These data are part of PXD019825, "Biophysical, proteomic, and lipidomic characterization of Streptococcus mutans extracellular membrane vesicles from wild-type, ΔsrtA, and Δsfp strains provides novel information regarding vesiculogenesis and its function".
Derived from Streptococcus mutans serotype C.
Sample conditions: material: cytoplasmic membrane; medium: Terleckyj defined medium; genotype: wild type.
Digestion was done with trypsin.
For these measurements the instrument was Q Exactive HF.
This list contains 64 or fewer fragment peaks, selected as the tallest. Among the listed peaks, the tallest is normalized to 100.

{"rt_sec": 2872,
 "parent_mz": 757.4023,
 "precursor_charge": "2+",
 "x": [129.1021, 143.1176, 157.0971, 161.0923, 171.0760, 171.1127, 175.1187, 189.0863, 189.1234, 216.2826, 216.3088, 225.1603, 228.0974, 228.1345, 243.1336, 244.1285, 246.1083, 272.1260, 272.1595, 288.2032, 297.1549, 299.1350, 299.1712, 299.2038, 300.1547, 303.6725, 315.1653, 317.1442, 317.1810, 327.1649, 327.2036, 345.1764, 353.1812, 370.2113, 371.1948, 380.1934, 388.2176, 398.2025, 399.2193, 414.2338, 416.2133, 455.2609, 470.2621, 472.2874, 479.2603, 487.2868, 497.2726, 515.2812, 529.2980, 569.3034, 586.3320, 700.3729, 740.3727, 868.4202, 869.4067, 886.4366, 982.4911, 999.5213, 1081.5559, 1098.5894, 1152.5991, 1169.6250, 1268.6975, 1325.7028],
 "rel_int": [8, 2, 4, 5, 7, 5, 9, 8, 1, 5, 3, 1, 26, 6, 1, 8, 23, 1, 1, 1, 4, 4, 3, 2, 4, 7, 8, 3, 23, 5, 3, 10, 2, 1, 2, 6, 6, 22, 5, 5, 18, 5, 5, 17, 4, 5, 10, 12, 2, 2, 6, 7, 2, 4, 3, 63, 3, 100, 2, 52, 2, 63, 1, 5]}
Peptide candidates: {"TSGVAVIEGNNPSLR": 0.99}
Molecular formula: C63H108N20O23
Precursor error: +0.3 ppm
Stretches of unproven order: T1-S2, E8-G9, P12-S13
Annotated peaks: 129.1021 is internal GV-CO; 143.1176 is internal VA-CO; 157.0971 is internal GV; 161.0923 is a_2+; 171.0760 is b_2-H2O+; 171.1127 is internal VA; 175.1187 is y_1+; 189.0863 is b_2+; 228.0974 is b_3-H2O+; 228.1345 is internal GVA; 243.1336 is internal IE; 244.1285 is internal SGV; 246.1083 is b_3+; 288.2032 is y_2+; 299.1350 is internal NPS; 300.1547 is internal IEG; 315.1653 is internal SGVA; 317.1810 is a_4+; 327.1649 is b_4-H2O+; 327.2036 is internal GVAV; 345.1764 is b_4+; 388.2176 is a_5+; 398.2025 is b_5-H2O+; 416.2133 is b_5+; 455.2609 is y_4-NH3+; 472.2874 is y_4+; 487.2868 is a_6+; 497.2726 is b_6-H2O+; 515.2812 is b_6+; 569.3034 is y_5-NH3+; 586.3320 is y_5+; 700.3729 is y_6+; 740.3727 is y_7-NH3+; 868.4202 is y_8-H2O+; 869.4067 is y_8-NH3+; 886.4366 is y_8+; 982.4911 is y_9-NH3+; 999.5213 is y_9+; 1081.5559 is y_10-NH3+; 1098.5894 is y_10+; 1152.5991 is y_11-NH3+; 1169.6250 is y_11+; 1268.6975 is y_12+